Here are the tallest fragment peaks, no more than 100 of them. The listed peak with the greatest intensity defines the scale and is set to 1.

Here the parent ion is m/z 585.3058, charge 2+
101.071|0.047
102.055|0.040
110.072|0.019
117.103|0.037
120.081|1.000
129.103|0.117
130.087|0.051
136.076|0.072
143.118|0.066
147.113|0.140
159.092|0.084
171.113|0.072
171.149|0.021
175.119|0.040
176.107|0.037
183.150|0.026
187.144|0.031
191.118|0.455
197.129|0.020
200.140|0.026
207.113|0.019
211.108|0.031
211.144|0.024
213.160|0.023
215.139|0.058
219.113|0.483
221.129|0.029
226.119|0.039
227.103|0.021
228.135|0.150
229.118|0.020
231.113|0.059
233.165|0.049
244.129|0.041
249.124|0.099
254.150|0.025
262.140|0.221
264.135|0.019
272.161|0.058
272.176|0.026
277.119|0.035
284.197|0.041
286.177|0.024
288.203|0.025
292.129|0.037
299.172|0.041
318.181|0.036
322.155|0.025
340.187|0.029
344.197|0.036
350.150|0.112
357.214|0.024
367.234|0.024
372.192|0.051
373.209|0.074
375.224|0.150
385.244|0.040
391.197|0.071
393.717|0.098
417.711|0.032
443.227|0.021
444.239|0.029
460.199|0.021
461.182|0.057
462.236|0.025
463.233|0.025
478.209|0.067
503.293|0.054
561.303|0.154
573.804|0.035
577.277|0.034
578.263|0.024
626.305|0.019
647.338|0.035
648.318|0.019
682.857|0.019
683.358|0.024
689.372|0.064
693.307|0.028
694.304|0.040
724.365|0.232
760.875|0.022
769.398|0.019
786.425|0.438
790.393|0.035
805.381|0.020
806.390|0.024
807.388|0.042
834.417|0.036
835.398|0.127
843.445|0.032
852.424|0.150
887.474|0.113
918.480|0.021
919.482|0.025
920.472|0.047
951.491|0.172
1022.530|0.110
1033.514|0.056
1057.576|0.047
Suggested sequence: FAVQYWIDK
Conf.: 99%
Precursor error: +4.6 ppm; Cleavages seen: 8 of 8; From protein: Acidic mammalian chitinase-like (LOC116307680, A0A6P8J1N3); Position in protein: 243-251; Measured neutral mass: 1168.597 Da; Cleavage: one end was not made by the enzyme
Identified fragments: 120.081 (imm. F), 219.113 (b2), 191.118 (a2), 724.365 (y5), 262.140 (y2), 951.491 (y7), 561.303 (y4), 375.224 (y3), 852.424 (y6), 228.135 (internal VQ), 147.113 (y1), 835.398 (y6-NH3), 129.103 (y1-H2O), 350.150 (internal YW), 1022.530 (y8), 159.092 (imm. W), 136.076 (imm. Y), 171.113 (internal AV), 391.197 (internal VQY), 478.209 (internal QYW), 143.118 (internal AV-CO), 130.087 (y1-NH3), 101.071 (imm. Q), 299.172 (internal AVQ), 244.129 (y2-H2O), 292.129 (internal QY), 834.417 (y6-H2O), 318.181 (b3), 577.277 (internal VQYW), 417.711 (y6-H2O++), 200.140 (internal VQ-CO), 322.155 (internal YW-CO), 463.233 (internal YWI), 462.236 (internal AVQY), 357.214 (y3-H2O), 578.263 (internal YWID), 229.118 (internal ID), 264.135 (internal QY-CO)

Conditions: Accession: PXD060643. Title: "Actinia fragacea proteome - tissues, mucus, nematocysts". The material is from Actinia fragacea. Sample conditions: extract: SDT buffer protein extract, trypsin digest. enzyme=trypsin. The peptide ions were fragmented by HCD; the mass spectrometer was Q Exactive HF.